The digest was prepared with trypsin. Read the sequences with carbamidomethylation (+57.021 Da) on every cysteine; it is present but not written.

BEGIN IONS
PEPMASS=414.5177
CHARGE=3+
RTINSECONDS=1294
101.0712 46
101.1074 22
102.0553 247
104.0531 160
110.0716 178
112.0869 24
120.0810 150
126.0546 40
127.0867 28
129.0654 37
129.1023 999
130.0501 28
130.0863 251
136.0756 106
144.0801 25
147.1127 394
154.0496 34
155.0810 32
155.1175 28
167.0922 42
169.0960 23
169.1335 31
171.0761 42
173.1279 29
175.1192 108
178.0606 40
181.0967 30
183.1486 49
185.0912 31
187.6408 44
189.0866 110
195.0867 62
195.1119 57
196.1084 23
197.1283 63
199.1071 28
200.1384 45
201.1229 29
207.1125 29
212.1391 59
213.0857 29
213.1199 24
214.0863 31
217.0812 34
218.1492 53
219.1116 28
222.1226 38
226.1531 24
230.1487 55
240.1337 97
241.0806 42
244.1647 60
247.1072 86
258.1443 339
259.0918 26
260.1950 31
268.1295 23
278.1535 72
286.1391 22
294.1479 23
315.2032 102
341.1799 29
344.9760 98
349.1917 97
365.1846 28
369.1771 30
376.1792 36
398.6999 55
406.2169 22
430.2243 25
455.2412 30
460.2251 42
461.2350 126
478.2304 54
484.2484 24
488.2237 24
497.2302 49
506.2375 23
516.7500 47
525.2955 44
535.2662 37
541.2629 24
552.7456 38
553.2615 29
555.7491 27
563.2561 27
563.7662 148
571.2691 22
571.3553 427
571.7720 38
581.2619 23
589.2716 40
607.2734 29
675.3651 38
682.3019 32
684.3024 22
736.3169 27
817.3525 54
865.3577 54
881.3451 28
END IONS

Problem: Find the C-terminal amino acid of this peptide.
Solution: Lysine (K).

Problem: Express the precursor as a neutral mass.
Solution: 1240.531 Da [(m/z − 1.00728) × 3].

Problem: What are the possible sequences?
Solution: M[Oxidation]TKEEEEAMK
Certainty: 99%

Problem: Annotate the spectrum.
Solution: immonium K at 101.1074, immonium E at 102.0553, immonium M at 104.0531, y1-H2O at 129.1023, y1-NH3 at 130.0863, y1 at 147.1127, b2-CH4SO at 185.0912, y2 at 278.1535, y3 at 349.1917, y4-H2O at 460.2251, y4 at 478.2304, y8 2+ at 497.2302, b5-CH4SO at 571.2691, y5-H2O at 589.2716, y5 at 607.2734, y6 at 736.3169, y7 at 865.3577

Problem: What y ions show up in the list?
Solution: y1, y2, y3, y4, y5, y6, y7 and y8.

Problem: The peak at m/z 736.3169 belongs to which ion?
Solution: Identity of m/z 736.3169: y6 - the last 6 residues (EEEAMK), charge 1+.